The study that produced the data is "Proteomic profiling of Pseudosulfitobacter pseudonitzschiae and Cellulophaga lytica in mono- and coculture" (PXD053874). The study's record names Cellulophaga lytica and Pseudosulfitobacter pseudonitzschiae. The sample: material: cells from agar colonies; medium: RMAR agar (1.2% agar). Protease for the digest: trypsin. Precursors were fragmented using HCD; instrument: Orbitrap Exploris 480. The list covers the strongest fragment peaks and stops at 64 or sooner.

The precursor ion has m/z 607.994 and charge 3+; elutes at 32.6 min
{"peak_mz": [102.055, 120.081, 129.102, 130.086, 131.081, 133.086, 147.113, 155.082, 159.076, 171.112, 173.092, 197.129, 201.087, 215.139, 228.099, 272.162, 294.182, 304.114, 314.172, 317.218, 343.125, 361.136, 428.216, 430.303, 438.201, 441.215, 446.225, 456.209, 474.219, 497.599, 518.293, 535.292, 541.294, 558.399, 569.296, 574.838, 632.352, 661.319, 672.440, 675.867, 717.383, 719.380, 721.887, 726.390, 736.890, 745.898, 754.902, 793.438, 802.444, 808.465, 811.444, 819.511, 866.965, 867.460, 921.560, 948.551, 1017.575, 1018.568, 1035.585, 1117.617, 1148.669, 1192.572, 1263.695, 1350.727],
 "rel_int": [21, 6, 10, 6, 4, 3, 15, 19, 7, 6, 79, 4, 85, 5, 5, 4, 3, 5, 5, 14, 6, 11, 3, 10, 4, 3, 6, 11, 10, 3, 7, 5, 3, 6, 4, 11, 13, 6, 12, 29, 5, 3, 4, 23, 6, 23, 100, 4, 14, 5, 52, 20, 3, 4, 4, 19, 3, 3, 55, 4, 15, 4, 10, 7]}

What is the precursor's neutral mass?
Applying (m/z − 1.00728) × 3 yields 1820.960 Da.

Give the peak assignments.
147.113	y1+
317.218	y3+
430.303	y4+
558.399	y5+
672.440	y6+
819.511	y7+
948.551	y8+
1035.585	y9+
518.293	y9++
1148.669	y10+
574.838	y10++
1263.695	y11+
632.352	y11++
1350.727	y12+
675.867	y12++
726.390	y13++
754.902	y14++
811.444	y15++
201.087	b2+
314.172	b3+
129.102	y1-H2O+
130.086	y1-NH3+
1017.575	y9-H2O+
717.383	y13-H2O++
745.898	y14-H2O++
802.444	y15-H2O++
866.965	y16-H2O++
867.460	y16-NH3++
173.092	a2+
131.081	int(GT-CO)
159.076	int(GT)
171.112	int(IG)
272.162	int(IGT)
304.114	int(TSD)
361.136	int(GTSD)
102.055	Imm-E
120.081	Imm-F

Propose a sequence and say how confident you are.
{"AEIGTSDLSEFNKLGLK": "almost certain"}

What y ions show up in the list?
y1, y3, y4, y5, y6, y7, y8, y9, y10, y11, y12, y13, y14 and y15.

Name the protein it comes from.
Dipeptidyl-peptidase IV (Celly_3275, F0RF75, Cellulophaga lytica), residues 426 to 442.